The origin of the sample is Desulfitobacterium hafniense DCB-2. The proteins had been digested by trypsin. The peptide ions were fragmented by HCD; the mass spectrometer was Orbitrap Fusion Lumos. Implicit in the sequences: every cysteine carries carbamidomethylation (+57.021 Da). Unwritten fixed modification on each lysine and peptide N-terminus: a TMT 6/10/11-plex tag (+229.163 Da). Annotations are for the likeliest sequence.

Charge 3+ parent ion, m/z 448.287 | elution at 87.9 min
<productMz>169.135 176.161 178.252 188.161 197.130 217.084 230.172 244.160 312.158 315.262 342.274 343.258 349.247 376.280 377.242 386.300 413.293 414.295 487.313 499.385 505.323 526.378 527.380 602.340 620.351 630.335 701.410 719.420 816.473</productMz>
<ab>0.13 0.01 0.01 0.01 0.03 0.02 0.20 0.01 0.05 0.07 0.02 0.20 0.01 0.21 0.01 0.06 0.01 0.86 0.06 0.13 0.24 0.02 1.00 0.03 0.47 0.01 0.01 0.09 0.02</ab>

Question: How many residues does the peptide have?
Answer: 8 residues.

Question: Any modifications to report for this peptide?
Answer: Modifications to report: none.

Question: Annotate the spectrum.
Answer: y1 = 376.280, y2 = 505.323, y3 = 620.351, y4 = 719.420, y5 = 816.473, b1 = 343.258, b2 = 414.295, b3 = 527.380, y2-H2O = 487.313, y2-H2O²⁺ = 244.160, y3-H2O = 602.340, y4-H2O = 701.410, a1 = 315.262, a2 = 386.300, a3 = 499.385, int(PV-CO) = 169.135, int(PV) = 197.130, int(PVD) = 312.158, cleaved tag = 230.172

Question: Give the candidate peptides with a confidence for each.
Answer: IAIPVDEK
Probability correct: 99%
Other candidates: none close